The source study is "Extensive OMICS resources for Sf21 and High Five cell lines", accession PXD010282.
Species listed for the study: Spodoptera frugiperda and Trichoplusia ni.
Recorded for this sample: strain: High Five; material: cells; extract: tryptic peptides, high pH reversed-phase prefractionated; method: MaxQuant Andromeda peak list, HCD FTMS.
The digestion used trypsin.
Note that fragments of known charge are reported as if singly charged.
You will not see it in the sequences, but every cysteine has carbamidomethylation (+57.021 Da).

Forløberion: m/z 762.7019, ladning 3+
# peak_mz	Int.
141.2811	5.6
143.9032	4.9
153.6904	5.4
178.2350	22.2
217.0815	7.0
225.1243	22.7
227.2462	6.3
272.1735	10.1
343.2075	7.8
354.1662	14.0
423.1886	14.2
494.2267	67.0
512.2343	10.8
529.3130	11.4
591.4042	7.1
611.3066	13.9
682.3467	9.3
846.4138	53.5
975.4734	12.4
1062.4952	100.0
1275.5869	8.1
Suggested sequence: (pyro)-QLESAVAEISNVSEGEMSVAPR [very strong, 99%]
Modifications: cyclisation to pyroglutamate on the N-terminus
Formula: C95H156N26O37S
Theoretical neutral mass: 2285.0845 Da
Mass error: -0.3 ppm
Explained intensity: 88%
Bond coverage: 12 of 21
Order not shown by the fragments: Q1-L2, S4-A5, E8-S10, N11-V12, G15-M17, S18-V19, P21-R22
Peak identities: 1062.4952 -> y10; 494.2267 -> b5-18; 846.4138 -> y8; 225.1243 -> b2; 423.1886 -> b4-18; 354.1662 -> b3; 611.3066 -> b6; 975.4734 -> y9; 529.3130 -> y5; 512.2343 -> b5; 272.1735 -> y2; 682.3467 -> b7; 1275.5869 -> y12; 343.2075 -> y3; 217.0815 -> internal ES